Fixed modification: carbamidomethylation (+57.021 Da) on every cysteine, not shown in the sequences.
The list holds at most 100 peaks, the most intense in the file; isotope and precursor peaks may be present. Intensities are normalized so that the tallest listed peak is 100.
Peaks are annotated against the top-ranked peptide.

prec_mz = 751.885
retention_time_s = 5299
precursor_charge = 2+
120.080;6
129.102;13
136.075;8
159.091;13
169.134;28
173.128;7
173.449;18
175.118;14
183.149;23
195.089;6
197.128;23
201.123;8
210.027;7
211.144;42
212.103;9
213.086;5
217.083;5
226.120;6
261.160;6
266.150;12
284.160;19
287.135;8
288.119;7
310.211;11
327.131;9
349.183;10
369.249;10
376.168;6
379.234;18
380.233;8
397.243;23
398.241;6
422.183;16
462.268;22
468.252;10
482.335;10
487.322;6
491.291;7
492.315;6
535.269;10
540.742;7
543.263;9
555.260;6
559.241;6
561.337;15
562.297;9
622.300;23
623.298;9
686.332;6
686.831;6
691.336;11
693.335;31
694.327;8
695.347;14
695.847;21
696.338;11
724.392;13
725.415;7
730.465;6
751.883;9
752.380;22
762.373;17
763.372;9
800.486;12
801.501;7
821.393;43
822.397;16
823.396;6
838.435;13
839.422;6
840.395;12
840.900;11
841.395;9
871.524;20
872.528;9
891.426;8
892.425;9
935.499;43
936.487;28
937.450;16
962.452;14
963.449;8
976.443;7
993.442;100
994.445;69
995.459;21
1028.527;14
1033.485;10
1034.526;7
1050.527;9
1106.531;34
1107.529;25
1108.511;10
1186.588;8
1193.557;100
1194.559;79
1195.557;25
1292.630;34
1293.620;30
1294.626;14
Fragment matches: 169.134 internal PV-CO, 173.128 internal SL-CO, 175.118 y1+, 183.149 a2+, 197.128 internal PV, 201.123 internal SL, 211.144 b2+, 266.150 internal PVS-H2O, 284.160 internal PVS, 287.135 internal QAS, 310.211 b3+, 369.249 a4+, 379.234 b4-H2O+, 397.243 b4+, 422.183 y3+, 492.315 b5-H2O+, 535.269 y4+, 622.300 y5+, 623.298 y5+ M+1, 686.332 y13-H2O++, 686.831 y13-NH3++, 693.335 y6+, 695.347 y13++, 695.847 y13++ M+1, 751.883 precursor++, 821.393 y7+, 822.397 y7+ M+1, 823.396 y7+ M+2, 993.442 y9+, 994.445 y9+ M+1, 1106.531 y10+, 1107.529 y10+ M+1, 1193.557 y11+, 1194.559 y11+ M+1, 1195.557 y11+ M+2, 1292.630 y12+
Interpretation: LPVSLGDQASISCR
Confidence: secure
Alternatives: -
Calculated mass: 1501.7559 Da | Explained intensity: 57% | Cleavages seen: 11 of 13 | Observed mass: 1501.755 Da | Order not fixed by the main ion series: G6-D7, S12-C13

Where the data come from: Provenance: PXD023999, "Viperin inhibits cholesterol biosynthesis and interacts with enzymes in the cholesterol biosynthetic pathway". Source organism: Homo sapiens. The sample: strain: HEK293T; material: cells; genotype: 3x-FLAG empty vector; treatment: anti-FLAG pull-down; extract: anti-FLAG immunoprecipitation. Peptides were generated by digestion with trypsin. Instrument: Orbitrap Fusion, HCD.